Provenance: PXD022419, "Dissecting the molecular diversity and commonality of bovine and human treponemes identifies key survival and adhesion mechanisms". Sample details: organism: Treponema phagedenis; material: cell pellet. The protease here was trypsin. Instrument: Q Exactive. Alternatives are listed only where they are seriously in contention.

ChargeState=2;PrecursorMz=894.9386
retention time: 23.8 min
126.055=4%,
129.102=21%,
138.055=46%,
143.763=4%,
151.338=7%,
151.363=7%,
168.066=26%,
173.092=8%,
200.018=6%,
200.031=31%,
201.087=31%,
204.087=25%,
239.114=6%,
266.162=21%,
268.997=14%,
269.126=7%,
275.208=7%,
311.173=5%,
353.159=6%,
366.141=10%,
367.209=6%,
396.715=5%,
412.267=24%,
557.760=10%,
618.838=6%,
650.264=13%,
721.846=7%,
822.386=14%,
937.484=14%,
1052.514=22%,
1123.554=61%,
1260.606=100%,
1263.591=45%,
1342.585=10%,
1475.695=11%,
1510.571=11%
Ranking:
* EAISQHADFNYTHKK [high]
Elemental formula: C79H117N23O25
Monoisotopic mass: 1787.8591 Da
Precursor error: +2.0 ppm
Share of listed intensity explained: 52%
Cleavages seen: 8 of 14
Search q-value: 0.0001
Measured neutral mass: 1787.863 Da
Order taken from the database: E1-A2, S4-Q5, F9-T12
Fragment assignments: 275.208 (y2); 412.267 (y3); 937.484 (y7); 1052.514 (y8); 1123.554 (y9); 1260.606 (y10); 1475.695 (y12); 201.087 (b2); 129.102 (y1-H2O); 173.092 (a2); 239.114 (int TH); 266.162 (int HK); 353.159 (int SQH); 367.209 (int THK)